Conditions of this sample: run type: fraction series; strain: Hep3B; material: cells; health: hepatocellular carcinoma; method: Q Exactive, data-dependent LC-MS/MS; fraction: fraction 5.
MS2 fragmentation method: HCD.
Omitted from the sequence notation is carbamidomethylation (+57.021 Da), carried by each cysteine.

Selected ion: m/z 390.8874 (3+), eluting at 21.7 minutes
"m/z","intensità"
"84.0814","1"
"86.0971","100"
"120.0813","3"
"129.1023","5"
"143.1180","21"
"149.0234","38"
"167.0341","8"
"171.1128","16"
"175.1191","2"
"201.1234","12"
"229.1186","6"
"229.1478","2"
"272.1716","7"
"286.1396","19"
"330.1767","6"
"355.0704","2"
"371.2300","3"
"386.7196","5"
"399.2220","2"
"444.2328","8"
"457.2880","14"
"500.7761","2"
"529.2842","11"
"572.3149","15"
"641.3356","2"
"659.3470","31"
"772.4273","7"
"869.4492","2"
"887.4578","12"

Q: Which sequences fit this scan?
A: IGLDLSN[Deamidated]GKPR
Estimated confidence: 99%

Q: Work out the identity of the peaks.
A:
mz,ion
84.0814,imm(K-NH3)
86.0971,imm(L/I)
143.1180,a2
171.1128,b2
175.1191,y1
201.1234,int. LS
229.1186,int. LD
229.1478,y4^2+
272.1716,y2
286.1396,int. GLD
330.1767,y6^2+
371.2300,a4
386.7196,y7^2+
399.2220,b4
444.2328,y8^2+
457.2880,y4
500.7761,y9^2+
529.2842,y10^2+
572.3149,y5
641.3356,y6-H2O
659.3470,y6
772.4273,y7
869.4492,y8-H2O
887.4578,y8

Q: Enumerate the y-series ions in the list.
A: y1, y2, y4, y5, y6, y7, y8, y9 and y10.

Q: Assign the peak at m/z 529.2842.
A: m/z 529.2842 is due to y10^2+, that is, the last 10 residues (GLDLSNGKPR), charge 2+.